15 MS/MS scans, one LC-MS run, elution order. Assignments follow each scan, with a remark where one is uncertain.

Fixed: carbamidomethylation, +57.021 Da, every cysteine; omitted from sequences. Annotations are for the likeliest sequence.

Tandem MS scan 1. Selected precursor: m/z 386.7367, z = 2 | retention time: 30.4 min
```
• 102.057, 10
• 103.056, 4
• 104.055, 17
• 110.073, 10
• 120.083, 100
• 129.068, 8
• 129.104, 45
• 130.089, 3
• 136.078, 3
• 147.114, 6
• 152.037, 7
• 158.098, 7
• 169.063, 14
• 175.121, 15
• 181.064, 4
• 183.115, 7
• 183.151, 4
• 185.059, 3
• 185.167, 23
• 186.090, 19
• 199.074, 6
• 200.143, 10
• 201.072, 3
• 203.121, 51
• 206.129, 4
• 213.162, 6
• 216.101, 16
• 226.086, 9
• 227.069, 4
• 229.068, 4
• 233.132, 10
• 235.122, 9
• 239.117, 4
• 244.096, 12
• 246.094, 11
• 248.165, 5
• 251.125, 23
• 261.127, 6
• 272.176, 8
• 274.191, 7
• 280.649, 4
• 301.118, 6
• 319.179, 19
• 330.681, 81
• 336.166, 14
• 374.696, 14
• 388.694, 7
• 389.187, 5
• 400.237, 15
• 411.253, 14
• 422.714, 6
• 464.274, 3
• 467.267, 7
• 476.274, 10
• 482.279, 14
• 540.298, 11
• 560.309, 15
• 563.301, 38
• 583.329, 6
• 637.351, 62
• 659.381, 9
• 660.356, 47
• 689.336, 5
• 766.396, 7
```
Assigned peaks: no assignments
Proposed peptide: unknown

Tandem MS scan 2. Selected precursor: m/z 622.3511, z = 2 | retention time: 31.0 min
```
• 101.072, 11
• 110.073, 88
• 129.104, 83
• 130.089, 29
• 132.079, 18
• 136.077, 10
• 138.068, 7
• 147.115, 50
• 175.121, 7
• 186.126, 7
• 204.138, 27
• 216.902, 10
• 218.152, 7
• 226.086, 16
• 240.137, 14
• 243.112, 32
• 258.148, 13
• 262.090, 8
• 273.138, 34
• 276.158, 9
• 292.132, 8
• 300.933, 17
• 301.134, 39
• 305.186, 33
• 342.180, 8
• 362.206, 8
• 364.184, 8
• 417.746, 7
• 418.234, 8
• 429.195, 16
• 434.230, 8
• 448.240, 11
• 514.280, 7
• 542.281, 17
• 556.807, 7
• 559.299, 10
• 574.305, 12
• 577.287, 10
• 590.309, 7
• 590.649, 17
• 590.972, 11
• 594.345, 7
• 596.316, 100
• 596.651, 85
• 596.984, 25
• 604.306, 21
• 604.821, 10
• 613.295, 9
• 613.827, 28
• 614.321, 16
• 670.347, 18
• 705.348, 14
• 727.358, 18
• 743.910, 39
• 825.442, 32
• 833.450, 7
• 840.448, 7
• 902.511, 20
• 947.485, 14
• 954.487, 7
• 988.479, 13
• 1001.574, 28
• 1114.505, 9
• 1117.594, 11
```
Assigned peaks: y1-18 = 129.104, y1 = 147.115, b2 = 243.112, y1-17 = 130.089, precursor-17^2+ = 613.827, y9 = 1001.574, y8 = 902.511, b2-17 = 226.086, imm(Q) = 101.072, y4 = 418.234, b3 = 342.180, y10-17^2+ = 556.807, y2 = 218.152
Proposed peptide: NQVDQLKEAAK - possible, 60%

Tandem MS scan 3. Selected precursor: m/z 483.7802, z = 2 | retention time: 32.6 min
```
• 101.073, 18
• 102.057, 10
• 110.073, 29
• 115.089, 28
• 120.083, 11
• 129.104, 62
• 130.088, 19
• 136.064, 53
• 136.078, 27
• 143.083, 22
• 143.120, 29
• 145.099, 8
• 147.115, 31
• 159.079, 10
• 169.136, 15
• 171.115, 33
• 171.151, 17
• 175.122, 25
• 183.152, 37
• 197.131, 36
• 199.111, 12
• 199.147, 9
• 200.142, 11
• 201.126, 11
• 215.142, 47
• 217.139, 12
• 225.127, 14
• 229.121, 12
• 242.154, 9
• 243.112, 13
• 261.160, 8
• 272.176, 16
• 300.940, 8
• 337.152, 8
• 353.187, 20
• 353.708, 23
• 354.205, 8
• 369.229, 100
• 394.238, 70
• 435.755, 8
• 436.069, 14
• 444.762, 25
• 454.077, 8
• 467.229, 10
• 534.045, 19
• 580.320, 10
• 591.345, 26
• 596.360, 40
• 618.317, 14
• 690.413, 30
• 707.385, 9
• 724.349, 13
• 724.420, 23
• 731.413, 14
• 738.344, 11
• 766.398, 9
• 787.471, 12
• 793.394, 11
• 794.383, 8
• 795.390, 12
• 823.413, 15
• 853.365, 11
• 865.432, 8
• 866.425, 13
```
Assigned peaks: y3 = 369.229, a2 = 215.142, y5 = 596.360, y1 = 175.122, y6 = 724.420, b3-18 = 353.187, imm(Q) = 101.073, y2 = 272.176, b2-18 = 225.127, b4-18 = 467.229, a1 = 102.057, b5-18 = 580.320, y6-17 = 707.385, y6-17^2+ = 354.205
Proposed peptide: EIQNLPPR - probable, 90%

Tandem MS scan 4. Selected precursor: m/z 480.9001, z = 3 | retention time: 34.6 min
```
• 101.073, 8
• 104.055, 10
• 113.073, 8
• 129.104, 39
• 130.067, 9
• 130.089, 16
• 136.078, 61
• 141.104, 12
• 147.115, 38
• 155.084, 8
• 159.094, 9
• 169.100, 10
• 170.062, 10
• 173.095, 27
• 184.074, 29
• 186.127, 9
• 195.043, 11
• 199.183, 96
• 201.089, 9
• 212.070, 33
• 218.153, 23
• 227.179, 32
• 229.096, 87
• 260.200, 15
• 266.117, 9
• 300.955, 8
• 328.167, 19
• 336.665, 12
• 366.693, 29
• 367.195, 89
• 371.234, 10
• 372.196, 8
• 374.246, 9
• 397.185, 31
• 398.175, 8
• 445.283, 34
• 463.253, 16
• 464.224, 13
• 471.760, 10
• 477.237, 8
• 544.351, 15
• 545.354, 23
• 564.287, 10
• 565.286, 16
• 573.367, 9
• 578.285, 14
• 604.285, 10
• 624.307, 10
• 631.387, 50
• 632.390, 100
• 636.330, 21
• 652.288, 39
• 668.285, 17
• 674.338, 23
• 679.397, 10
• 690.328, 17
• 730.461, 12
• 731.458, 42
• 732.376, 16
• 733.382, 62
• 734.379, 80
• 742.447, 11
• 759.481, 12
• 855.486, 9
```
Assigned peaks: y1-18 = 129.104, y6 = 652.288, y1 = 147.115, y2 = 218.153, b6 = 690.328, y1-17 = 130.089, y4 = 464.224, b6-18^2+ = 336.665, imm(M) = 104.055
Proposed peptide: LRDM[+15.9949]TGVGMMDAK - possible, 55%; LRDMTGVGM[+15.9949]MDAK - unlikely, 35%
Too few site-determining ions to place the modification firmly.
Probably mixed in: NNVSVANLK (2+, m/z 479.78): b2 = 229.096, y2 = 260.200, b3 = 328.167, y3 = 374.246, y4 = 445.283, y5 = 544.351, y6 = 631.387

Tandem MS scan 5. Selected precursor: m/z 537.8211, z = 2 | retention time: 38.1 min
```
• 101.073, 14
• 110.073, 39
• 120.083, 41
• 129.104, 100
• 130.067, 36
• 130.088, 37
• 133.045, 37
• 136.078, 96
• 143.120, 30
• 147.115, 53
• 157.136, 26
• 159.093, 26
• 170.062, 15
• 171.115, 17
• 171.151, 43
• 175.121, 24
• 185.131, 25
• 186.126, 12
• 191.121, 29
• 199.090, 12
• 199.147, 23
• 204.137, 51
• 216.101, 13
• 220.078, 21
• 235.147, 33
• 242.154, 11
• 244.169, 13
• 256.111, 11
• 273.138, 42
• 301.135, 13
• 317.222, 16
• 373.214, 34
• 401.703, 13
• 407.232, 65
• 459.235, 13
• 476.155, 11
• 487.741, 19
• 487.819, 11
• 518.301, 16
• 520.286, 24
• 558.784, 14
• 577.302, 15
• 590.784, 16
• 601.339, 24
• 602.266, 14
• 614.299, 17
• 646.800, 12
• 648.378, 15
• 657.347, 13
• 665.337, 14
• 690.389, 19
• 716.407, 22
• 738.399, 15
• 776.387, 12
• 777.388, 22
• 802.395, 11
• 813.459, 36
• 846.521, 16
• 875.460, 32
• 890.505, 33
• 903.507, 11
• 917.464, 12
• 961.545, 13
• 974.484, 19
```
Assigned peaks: y1-18 = 129.104, y1 = 147.115, y1-17 = 130.088, y8 = 890.505, a2 = 157.136, b2 = 185.131, y6 = 690.389, y5 = 577.302, a3 = 244.169, y9 = 961.545
Proposed peptide: IASLINNTTK - likely, 80%

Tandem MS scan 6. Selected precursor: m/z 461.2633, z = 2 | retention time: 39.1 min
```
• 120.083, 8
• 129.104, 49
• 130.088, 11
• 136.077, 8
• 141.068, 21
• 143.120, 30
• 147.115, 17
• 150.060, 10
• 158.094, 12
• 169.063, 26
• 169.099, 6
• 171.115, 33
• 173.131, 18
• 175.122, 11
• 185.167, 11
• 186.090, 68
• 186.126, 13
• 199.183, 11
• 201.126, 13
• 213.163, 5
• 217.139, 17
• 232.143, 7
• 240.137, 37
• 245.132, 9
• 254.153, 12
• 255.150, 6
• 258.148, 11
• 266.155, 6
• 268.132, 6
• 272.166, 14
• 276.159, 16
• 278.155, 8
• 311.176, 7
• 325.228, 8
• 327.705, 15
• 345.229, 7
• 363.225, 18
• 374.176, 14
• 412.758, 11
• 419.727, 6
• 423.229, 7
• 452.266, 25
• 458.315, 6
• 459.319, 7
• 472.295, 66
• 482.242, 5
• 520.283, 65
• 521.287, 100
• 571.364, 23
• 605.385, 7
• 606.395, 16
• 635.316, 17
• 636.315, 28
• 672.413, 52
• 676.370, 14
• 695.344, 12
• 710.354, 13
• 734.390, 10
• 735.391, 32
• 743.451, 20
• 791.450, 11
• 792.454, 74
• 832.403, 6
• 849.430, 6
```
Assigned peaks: y1 = 147.115, y6 = 695.344, y1-17 = 130.088, a2 = 199.183, imm(F) = 120.083
Proposed peptide: ILTENFGK - unlikely, 30%

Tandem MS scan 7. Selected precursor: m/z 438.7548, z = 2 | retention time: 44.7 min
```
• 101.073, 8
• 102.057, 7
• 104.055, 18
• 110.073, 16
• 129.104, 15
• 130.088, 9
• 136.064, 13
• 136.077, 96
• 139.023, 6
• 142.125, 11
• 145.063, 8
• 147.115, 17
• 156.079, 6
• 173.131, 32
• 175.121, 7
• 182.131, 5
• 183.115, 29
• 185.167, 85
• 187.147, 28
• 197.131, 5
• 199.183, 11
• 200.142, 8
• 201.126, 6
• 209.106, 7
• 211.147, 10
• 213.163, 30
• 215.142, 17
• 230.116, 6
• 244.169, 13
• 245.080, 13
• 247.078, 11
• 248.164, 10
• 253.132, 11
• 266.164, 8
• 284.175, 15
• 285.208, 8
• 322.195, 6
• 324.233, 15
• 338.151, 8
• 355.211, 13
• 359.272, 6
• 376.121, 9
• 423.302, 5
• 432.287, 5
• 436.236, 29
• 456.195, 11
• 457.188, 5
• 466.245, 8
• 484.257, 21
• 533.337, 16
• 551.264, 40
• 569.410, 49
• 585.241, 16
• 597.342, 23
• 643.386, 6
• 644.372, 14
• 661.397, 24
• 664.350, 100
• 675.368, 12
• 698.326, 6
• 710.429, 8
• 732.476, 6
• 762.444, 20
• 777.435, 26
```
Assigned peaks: y5 = 664.350, a2 = 185.167, y4 = 551.264, b2 = 213.163, y3 = 436.236, y6 = 777.435, y1 = 175.121, y2 = 322.195
Proposed peptide: VLIDNFR - probable, 90%
Probably mixed in: QVMDELLEAHK (3+, m/z 438.23): y1 = 147.115, y2 = 284.175, y3 = 355.211, y4 = 484.257, y5 = 597.342, y6 = 710.429

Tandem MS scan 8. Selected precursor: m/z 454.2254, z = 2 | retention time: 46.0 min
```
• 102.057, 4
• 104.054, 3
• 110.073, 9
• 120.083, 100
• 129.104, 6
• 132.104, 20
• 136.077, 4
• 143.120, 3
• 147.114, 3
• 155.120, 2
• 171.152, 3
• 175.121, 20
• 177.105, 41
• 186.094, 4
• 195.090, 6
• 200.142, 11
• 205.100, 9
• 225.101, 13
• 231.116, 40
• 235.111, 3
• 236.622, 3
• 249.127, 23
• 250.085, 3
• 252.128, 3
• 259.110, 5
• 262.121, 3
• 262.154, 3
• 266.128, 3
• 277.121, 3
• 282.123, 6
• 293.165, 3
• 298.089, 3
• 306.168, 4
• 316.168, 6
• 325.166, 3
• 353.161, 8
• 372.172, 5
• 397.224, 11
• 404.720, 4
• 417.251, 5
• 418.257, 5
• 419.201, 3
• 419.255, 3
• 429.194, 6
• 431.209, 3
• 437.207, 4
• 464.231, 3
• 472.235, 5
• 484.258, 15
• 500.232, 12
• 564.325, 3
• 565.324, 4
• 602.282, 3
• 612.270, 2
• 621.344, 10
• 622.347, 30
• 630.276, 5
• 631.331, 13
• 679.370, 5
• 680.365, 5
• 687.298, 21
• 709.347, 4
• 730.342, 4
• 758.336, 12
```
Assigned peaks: no assignments
Proposed peptide: unassigned

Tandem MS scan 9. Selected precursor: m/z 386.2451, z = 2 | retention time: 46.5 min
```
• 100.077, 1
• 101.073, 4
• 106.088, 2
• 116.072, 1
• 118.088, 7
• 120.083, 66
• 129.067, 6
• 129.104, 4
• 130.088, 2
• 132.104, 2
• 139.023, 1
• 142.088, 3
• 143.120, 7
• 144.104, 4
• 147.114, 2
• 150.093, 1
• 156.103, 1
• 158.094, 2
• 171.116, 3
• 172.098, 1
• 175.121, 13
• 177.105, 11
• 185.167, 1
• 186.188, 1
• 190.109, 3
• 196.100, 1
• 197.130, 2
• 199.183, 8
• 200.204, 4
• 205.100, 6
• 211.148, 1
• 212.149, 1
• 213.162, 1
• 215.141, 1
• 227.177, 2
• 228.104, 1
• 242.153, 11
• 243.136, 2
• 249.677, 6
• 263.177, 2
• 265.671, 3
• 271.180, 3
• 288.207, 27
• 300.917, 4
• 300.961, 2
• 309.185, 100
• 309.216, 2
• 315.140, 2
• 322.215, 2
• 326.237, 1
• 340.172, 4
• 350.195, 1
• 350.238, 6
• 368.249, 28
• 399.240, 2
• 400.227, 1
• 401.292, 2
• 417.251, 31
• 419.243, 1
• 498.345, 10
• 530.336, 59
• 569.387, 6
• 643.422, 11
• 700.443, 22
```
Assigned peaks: y4 = 530.336, y3 = 417.251, y2 = 288.207, y6 = 700.443, y1 = 175.121, y5 = 643.422, b3 = 242.153, b2 = 129.067, a2 = 101.073, y2-17 = 271.180, y4^2+ = 265.671, y3-18 = 399.240, y1-17 = 158.094, y5^2+ = 322.215, y3-17 = 400.227
Proposed peptide: AGLLELR - probable, 95%

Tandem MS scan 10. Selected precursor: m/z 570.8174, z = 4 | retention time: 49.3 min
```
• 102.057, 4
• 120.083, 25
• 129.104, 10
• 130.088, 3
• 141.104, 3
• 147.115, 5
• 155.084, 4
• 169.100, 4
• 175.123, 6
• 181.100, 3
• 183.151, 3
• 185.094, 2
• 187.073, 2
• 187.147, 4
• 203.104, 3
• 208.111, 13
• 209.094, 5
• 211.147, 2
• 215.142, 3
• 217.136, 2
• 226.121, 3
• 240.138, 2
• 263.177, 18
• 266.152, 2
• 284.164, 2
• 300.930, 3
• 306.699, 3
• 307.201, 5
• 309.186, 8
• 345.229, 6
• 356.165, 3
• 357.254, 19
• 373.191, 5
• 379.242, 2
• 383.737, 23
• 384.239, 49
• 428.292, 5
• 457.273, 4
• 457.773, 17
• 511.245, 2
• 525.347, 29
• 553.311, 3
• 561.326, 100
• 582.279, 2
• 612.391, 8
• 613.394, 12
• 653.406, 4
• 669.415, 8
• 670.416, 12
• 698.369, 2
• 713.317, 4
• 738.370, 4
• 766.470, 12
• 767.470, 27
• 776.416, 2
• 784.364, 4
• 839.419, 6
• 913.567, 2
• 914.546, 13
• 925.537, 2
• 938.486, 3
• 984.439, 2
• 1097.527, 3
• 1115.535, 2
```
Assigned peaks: no assignments
Proposed peptide: not identified

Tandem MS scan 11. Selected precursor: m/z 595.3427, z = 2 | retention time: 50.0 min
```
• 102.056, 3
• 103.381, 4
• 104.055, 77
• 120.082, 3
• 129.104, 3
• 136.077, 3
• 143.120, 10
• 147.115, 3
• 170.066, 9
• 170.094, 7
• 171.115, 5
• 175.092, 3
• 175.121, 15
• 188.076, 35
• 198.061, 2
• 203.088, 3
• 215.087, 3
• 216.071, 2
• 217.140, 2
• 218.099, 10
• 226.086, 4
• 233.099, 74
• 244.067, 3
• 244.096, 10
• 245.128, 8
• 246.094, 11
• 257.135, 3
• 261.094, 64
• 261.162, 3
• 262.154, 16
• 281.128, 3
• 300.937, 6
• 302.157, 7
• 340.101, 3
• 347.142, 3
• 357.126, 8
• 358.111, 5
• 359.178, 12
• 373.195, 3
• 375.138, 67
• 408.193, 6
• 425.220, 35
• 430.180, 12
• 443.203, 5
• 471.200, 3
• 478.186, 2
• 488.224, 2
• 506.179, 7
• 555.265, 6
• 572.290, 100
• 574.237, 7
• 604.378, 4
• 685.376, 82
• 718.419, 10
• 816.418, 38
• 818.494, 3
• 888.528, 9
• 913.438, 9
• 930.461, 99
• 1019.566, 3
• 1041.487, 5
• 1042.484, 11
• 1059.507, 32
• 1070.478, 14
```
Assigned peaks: imm(M) = 104.055, a2 = 233.099, b3 = 375.138, b2 = 261.094, b3-18 = 357.126, b3-17 = 358.111, y1-18 = 129.104, y1 = 147.115, a3 = 347.142, b4-17 = 471.200, b4 = 488.224
Proposed peptide: [+42.0106]-MSNLSIKNLK - unlikely, 30%
Probably mixed in: MENMLFYSR (2+, m/z 595.78): y1 = 175.121, y2 = 262.154, y3 = 425.220, b4 = 506.179, y4 = 572.290, y5 = 685.376, y6 = 816.418, y7 = 930.461, y8 = 1059.507

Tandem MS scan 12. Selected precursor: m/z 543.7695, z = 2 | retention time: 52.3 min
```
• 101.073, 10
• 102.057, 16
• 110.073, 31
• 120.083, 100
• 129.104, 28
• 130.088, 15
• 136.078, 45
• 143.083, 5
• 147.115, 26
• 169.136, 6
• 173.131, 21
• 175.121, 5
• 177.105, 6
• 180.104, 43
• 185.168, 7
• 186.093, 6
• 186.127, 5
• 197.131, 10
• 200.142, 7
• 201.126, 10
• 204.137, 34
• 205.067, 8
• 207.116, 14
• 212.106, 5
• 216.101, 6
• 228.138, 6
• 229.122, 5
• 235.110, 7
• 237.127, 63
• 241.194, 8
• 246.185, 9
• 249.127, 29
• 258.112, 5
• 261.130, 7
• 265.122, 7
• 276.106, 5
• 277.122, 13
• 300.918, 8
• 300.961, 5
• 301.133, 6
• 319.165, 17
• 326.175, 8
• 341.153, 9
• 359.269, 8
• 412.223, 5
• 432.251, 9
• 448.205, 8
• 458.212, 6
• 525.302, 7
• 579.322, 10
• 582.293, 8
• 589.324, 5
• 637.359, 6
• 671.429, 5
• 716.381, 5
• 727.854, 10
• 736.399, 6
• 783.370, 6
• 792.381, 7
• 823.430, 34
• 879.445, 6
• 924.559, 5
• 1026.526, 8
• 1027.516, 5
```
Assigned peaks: no assignments
Proposed peptide: unknown

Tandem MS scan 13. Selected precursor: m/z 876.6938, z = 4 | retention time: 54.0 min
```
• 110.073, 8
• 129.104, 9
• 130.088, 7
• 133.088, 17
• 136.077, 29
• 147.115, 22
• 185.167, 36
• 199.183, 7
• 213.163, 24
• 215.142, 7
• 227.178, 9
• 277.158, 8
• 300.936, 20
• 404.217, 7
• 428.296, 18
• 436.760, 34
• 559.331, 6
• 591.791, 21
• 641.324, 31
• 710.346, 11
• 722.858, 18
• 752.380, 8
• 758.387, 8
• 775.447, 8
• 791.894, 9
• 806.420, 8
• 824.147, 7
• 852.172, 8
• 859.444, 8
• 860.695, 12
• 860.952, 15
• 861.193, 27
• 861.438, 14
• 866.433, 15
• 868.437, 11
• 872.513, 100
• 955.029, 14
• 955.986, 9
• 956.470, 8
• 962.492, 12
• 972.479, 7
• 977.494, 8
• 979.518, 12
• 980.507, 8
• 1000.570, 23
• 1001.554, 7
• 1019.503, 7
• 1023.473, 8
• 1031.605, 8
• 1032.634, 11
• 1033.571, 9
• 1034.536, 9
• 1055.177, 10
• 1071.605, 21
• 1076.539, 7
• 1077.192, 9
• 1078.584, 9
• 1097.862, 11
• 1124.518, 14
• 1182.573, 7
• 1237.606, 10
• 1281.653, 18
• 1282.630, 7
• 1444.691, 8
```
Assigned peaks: a2 = 185.167, imm(Y) = 136.077, b2 = 213.163, y1 = 147.115, y28^3+ = 1097.862, y9-18 = 1034.536, imm(H) = 110.073, y1-17 = 130.088, y7-17^2+ = 404.217, y5 = 559.331
Proposed peptide: VLETFDQEKIDYIVHQM[+15.9949]AM[+15.9949]AGLDQHMPLAK - possible, 50%

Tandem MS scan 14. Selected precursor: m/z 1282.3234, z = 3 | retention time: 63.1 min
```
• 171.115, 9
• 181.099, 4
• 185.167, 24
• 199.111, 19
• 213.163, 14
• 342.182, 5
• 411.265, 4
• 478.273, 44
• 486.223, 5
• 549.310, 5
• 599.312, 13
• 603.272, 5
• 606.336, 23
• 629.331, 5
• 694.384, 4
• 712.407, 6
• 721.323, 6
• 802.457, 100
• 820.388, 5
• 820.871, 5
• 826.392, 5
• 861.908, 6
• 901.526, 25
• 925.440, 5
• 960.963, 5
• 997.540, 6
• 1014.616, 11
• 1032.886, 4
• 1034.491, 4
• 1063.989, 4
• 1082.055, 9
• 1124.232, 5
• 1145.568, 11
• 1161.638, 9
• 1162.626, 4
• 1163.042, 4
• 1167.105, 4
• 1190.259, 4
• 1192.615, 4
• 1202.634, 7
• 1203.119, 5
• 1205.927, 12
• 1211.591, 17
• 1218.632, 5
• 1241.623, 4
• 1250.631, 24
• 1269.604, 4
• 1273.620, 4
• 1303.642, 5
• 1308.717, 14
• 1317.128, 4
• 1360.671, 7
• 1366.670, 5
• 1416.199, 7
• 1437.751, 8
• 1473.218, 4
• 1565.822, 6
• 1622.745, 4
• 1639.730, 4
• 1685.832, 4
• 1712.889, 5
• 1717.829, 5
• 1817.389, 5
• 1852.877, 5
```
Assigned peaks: y8 = 802.457, y4 = 478.273, y9 = 901.526, a2 = 185.167, y6 = 606.336, int PT = 199.111, b2 = 213.163, y12 = 1308.717, y10 = 1014.616, int PT-28 = 171.115, y11 = 1161.638, y20-17^2+ = 1082.055, y13 = 1437.751, b26^2+ = 1416.199, y22^2+ = 1202.634, y18^2+ = 997.540, y14 = 1565.822, int PM[+15.9949]MNI = 603.272, y15 = 1712.889, int INGG = 342.182, y5 = 549.310, int PT-18 = 181.099, b4 = 411.265
Proposed peptide: VLPTPM[+15.9949]MNIINGGSHSDAPIAFQEFM[+15.9949]IVPVGAPSFK - possible, 45%; VLPTPMM[+15.9949]NIINGGSHSDAPIAFQEFM[+15.9949]IVPVGAPSFK - possible, 45%
Too few site-determining ions to place the modification firmly.

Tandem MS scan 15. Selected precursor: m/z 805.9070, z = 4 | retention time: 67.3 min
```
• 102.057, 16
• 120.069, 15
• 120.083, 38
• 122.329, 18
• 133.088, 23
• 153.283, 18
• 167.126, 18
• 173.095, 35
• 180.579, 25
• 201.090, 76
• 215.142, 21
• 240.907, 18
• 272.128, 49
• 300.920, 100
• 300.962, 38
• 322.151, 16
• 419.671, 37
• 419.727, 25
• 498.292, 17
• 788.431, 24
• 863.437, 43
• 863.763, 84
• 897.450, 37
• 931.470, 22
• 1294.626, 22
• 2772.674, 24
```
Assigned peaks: no assignments
Proposed peptide: unknown

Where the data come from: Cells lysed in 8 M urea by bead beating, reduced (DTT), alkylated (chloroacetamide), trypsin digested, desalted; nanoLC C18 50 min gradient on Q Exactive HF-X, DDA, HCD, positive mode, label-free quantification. Experimental condition: material: bacterial cells; medium: meat simulation medium; time: exponential growth phase. The proteins underwent trypsin digestion. Fragment spectra were generated by HCD and measured on Q Exactive HF-X.